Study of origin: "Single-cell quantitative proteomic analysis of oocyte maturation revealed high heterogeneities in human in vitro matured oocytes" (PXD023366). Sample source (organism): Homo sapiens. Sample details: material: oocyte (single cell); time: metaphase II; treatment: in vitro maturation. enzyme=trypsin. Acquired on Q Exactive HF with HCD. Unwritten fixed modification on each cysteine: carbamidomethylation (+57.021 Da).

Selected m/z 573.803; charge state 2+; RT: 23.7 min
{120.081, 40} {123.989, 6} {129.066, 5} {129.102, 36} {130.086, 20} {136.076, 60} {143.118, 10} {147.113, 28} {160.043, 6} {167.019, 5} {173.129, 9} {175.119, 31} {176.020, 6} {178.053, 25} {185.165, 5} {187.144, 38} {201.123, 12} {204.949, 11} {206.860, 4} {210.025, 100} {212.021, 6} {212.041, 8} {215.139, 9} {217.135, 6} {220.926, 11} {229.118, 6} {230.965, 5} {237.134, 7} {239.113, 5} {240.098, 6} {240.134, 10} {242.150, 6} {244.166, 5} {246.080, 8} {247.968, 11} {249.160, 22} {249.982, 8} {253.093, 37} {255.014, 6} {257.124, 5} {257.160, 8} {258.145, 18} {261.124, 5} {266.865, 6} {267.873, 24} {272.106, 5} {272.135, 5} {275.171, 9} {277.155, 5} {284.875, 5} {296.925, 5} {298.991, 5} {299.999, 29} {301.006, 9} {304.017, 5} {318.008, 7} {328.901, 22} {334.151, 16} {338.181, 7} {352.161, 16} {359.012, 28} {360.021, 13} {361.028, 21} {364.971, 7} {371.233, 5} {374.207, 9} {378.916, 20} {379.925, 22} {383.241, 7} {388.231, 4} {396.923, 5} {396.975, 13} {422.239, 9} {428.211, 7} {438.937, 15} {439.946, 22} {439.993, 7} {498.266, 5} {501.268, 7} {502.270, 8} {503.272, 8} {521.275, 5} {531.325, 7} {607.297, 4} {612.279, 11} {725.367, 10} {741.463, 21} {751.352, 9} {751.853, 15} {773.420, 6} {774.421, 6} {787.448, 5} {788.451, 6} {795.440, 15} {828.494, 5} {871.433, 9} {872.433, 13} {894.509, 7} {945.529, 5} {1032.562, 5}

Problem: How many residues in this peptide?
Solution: 9 amino acid residues.

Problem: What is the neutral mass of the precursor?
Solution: 1145.591 Da, from (m/z − 1.00728) × 2.

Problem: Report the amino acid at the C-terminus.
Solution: Residue: lysine (K).

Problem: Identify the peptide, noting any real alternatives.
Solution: HDVPYLFQK, probability 99%

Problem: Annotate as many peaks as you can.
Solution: 120.081 imm(F); 129.102 y1-H2O; 130.086 y1-NH3; 136.076 imm(Y); 147.113 y1; 253.093 b2; 257.160 y2-H2O; 258.145 y2-NH3; 275.171 y2; 334.151 b3-H2O; 352.161 b3; 374.207 internal-PYL; 422.239 y3; 521.275 internal-PYLF; 612.279 b5; 725.367 b6; 795.440 y6; 872.433 b7; 894.509 y7

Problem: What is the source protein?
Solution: N-acetylaspartylglutamate synthase A (RIMKLA, Q8IXN7), residues 182 to 190.

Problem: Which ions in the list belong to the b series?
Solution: b2, b3, b5, b6 and b7.